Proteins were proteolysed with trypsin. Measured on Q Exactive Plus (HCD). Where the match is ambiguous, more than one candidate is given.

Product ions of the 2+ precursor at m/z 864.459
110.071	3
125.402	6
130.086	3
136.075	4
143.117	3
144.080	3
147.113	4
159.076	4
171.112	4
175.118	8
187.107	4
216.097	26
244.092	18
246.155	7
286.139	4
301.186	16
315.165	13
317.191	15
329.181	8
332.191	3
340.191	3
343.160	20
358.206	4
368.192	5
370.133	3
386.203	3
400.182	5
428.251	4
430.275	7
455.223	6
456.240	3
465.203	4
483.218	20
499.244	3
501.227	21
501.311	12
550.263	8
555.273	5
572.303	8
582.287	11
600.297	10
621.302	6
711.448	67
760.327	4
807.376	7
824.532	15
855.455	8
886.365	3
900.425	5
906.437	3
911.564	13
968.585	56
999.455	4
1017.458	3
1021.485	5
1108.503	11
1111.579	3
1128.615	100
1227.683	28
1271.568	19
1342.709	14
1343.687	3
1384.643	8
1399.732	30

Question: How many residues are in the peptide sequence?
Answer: It has 18 residues.

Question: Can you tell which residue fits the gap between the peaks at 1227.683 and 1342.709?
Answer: A residue mass of 115.027, that of aspartate (D), matches the observed gap of 115.026.

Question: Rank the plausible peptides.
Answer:
1. TGGLGDVC[+57.0215]GSLPIALAAR - 99%

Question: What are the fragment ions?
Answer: 175.118 is y1; 246.155 is y2; 317.191 is y3; 430.275 is y4; 501.311 is y5; 711.448 is y7; 824.532 is y8; 911.564 is y9; 968.585 is y10; 1128.615 is y11; 1227.683 is y12; 1342.709 is y13; 1399.732 is y14; 159.076 is b2; 216.097 is b3; 329.181 is b4; 386.203 is b5; 501.227 is b6; 600.297 is b7; 760.327 is b8; 1017.458 is b11; 1111.579 is y11-17; 368.192 is b5-18; 483.218 is b6-18; 582.287 is b7-18; 886.365 is b10-18; 999.455 is b11-18; 301.186 is a4; 358.206 is a5; 572.303 is a7; 855.455 is p-18^2; 143.117 is internal GL-28; 171.112 is internal GL; 286.139 is internal LGD
Likely also present: GADVIYSDVWASMGQK (2+), giving 147.113 is y1; 244.092 is b3; 332.191 is y3; 343.160 is b4; 456.240 is b5; 550.263 is y5; 621.302 is y6; 807.376 is y7; 1108.503 is y10; 1271.568 is y11; 1384.643 is y12